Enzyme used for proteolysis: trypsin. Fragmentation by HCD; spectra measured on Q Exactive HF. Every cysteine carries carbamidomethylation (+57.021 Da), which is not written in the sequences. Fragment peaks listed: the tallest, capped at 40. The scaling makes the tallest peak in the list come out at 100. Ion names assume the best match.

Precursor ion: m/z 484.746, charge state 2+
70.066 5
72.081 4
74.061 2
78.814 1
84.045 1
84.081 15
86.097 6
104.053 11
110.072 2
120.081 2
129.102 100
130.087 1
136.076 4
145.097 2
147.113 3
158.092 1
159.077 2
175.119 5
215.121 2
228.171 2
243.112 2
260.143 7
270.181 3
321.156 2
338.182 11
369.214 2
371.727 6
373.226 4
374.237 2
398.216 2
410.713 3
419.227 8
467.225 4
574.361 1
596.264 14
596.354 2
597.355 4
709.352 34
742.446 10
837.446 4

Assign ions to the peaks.
imm E-H2O at 84.045, imm K-NH3 at 84.081, imm L/I at 86.097, imm M at 104.053, imm Y at 136.076, y(1)-NH3 at 158.092, y(1) at 175.119, b(2) at 260.143, y(2)-NH3 at 321.156, y(2) at 338.182, b(3) at 373.226, y(6)-NH3 2+ at 410.713, y(6) 2+ at 419.227, y(3) at 467.225, y(4) at 596.264, y(5) at 709.352, y(6) at 837.446

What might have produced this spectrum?
MKIEEYR
Confidence: almost certain, 99%

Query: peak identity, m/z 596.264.
The signal at m/z 596.264 corresponds to y(4), namely the last 4 residues (EEYR), charge 1+.

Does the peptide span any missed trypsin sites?
1, namely after K2.